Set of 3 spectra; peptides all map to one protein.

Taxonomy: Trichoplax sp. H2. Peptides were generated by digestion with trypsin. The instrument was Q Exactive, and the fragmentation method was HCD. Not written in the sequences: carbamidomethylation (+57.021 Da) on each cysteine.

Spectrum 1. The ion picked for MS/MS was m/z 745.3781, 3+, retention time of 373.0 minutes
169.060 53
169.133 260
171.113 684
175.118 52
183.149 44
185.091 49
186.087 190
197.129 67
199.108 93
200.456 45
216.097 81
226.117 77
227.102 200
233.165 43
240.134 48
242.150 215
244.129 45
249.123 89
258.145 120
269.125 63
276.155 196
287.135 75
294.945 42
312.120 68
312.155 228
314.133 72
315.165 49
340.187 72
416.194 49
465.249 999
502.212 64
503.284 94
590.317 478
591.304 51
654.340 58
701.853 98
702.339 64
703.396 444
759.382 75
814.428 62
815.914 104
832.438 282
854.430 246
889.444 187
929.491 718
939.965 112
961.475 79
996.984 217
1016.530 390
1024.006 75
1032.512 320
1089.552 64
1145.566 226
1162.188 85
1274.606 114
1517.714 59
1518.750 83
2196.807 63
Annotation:
b2: 171.113
internal-SP: 185.091
internal-AN: 186.087
internal-PE-CO: 199.108
internal-NT: 216.097
internal-PE: 227.102
b3: 242.150
internal-DK: 244.129
internal-TF: 249.123
y2-H2O: 258.145
internal-ANT-H2O: 269.125
y2: 276.155
internal-ANT: 287.135
internal-ESP: 314.133
internal-ISN: 315.165
internal-PEI: 340.187
y8(2+): 465.249
internal-DKEE: 502.212
y4: 503.284
y5: 590.317
internal-PEISNI: 654.340
b13(2+): 701.853
y6: 703.396
y13(2+): 759.382
y7-H2O: 814.428
y14(2+): 815.914
y7: 832.438
y15(2+): 889.444
y8: 929.491
y16(2+): 939.965
y17(2+): 996.984
y9: 1016.530
y18-NH3(2+): 1024.006
y18(2+): 1032.512
b10: 1089.552
y10: 1145.566
y11: 1274.606
y13: 1517.714
Call: GIANTFIDKEESPEISNIEK
Conf.: 0.99
Alternative assignments: nothing close

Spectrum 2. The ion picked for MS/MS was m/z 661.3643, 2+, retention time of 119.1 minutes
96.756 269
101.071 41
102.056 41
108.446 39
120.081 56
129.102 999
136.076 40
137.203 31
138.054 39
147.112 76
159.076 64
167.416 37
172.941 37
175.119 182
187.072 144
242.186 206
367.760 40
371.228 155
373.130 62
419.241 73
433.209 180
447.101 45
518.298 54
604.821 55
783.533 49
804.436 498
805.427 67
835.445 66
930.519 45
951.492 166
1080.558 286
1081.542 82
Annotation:
Imm-Q: 101.071
Imm-E: 102.056
Imm-F: 120.081
Imm-Y: 136.076
y1: 175.119
b2: 242.186
b3: 371.228
b4: 518.298
y10(2+): 604.821
y7: 804.436
b8-H2O: 930.519
y8: 951.492
y9: 1080.558
Call: IKEFPAVYAQR
Conf.: 0.98
Alternative assignments: nothing close

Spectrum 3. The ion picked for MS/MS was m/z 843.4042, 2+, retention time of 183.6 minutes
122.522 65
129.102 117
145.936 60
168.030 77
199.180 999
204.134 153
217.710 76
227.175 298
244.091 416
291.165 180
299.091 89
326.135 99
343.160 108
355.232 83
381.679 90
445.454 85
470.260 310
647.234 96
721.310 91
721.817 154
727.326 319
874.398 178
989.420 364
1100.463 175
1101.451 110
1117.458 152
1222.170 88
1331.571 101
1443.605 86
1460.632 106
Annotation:
y1-H2O: 129.102
a2: 199.180
y2: 204.134
b2: 227.175
internal-QD: 244.091
y3: 291.165
internal-QDV: 343.160
b3: 355.232
b4: 470.260
y13-H2O(2+): 721.310
y13-H2O(2+) isotope: 721.817
y7: 727.326
y8: 874.398
y9: 989.420
y12: 1331.571
Call: IIQDVQDFGSEYSGK
Conf.: 0.99
Alternative assignments: nothing close

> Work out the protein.
Thioredoxin domain-containing protein (TRIADDRAFT_60230, B3S7N1, Trichoplax adhaerens).

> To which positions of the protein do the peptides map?
IIQDVQDFGSEYSGK (211-225), IKEFPAVYAQR (249-259), GIANTFIDKEESPEISNIEK (765-784).

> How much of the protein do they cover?
The protein has 929 residues and they cover 46 of them (5%).